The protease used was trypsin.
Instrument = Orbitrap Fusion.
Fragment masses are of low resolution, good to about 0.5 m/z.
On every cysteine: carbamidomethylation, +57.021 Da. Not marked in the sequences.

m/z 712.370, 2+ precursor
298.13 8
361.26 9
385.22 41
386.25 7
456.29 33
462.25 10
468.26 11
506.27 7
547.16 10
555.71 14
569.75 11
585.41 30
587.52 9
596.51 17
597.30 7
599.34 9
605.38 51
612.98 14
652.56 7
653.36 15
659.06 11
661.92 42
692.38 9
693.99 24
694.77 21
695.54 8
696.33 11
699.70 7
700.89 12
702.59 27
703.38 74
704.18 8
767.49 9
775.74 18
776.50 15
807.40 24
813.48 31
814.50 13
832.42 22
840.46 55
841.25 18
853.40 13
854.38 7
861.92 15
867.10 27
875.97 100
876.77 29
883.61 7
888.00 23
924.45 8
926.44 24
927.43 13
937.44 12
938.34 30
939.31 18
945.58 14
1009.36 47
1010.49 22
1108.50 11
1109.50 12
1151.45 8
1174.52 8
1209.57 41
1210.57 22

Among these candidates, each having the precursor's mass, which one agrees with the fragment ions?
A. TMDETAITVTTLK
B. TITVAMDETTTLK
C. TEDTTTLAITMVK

B, that is, TITVAMDETTTLK. The counts of b and y ions that match are 5 for A, 10 for B and 4 for C.

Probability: 99%
Peak labels: 298.13 is b3-H2O, 361.26 is y3, 462.25 is y4, 468.26 is b5-H2O, 599.34 is b6-H2O, 605.38 is y11 2+, 661.92 is y12 2+, 692.38 is y6, 703.38 is precursor-H2O 2+, 807.40 is y7, 938.34 is y8, 939.31 is y8 13C, 1009.36 is y9, 1010.49 is y9 13C, 1108.50 is y10, 1209.57 is y11, 1210.57 is y11 13C